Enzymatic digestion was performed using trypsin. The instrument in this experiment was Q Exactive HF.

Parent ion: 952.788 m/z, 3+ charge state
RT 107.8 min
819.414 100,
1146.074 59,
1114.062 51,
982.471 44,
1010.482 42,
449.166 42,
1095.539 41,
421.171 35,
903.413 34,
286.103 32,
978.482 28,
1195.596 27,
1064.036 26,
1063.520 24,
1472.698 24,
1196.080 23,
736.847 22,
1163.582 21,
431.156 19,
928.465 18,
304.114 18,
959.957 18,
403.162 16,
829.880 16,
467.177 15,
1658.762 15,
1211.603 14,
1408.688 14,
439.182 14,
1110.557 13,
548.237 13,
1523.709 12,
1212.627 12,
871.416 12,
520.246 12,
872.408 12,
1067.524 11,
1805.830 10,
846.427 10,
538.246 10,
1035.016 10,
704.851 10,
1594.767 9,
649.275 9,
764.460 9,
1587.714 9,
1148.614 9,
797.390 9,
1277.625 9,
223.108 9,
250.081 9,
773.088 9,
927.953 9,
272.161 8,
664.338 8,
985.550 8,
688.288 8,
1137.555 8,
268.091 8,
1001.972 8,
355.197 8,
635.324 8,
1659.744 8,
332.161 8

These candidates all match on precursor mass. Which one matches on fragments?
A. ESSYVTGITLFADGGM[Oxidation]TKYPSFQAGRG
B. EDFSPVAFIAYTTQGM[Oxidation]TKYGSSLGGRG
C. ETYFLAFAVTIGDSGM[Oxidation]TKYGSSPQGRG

Selected: A, ESSYVTGITLFADGGM[Oxidation]TKYPSFQAGRG. Per candidate, the matched b and y ions number 19 for A, 1 for B and 2 for C.

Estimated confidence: 0.99
Annotated peaks: 272.161 int. TGI, 286.103 b3-H2O, 304.114 b3, 332.161 int. PSF, 439.182 a4, 449.166 b4-H2O, 467.177 b4, 548.237 b5-H2O, 635.324 y6, 649.275 b6-H2O, 704.851 y14-CH4SO^2, 736.847 y14^2, 819.414 y8, 829.880 y16^2, 871.416 y17-CH4SO^2, 903.413 y17^2, 927.953 y18-CH4SO^2, 959.957 y18^2, 978.482 y19-CH4SO^2, 982.471 y9, 1001.972 y19-NH3^2, 1010.482 y19^2, 1095.539 y21^2, 1110.557 y10, 1114.062 y22-CH4SO^2, 1137.555 y22-NH3^2, 1146.074 y22^2, 1195.596 y23^2, 1211.603 y11, 1408.688 y14-CH4SO, 1472.698 y14, 1587.714 y15, 1594.767 y16-CH4SO, 1658.762 y16, 1805.830 y17